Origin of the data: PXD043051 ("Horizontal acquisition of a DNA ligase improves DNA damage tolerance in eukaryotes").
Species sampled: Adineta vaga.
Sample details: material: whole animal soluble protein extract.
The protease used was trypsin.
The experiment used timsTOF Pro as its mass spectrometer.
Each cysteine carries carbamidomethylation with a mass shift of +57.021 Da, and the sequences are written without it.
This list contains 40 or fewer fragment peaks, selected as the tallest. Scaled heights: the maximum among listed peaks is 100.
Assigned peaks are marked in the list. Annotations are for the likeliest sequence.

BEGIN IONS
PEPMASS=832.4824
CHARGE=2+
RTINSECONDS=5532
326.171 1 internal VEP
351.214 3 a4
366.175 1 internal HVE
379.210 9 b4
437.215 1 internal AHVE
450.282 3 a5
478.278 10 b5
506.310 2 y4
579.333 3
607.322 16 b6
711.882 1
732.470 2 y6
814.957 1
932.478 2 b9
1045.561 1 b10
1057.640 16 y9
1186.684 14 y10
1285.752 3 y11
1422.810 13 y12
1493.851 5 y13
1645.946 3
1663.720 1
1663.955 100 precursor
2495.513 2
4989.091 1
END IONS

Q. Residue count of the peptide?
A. It has 15 residues.

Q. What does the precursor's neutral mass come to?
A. Evaluating 2 × (m/z − 1.00728) gives 1662.950 Da.

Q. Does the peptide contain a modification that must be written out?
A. No modifications to list.

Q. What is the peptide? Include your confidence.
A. GLAHVEPLDIIALFR
How sure: very high
Not ruled out: none

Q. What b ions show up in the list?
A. b4, b5, b6, b9 and b10.

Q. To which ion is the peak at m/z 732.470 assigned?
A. The ion y6 accounts for m/z 732.470: the last 6 residues (IIALFR), charge 1+.

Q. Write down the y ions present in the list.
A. y4, y6, y9, y10, y11, y12 and y13.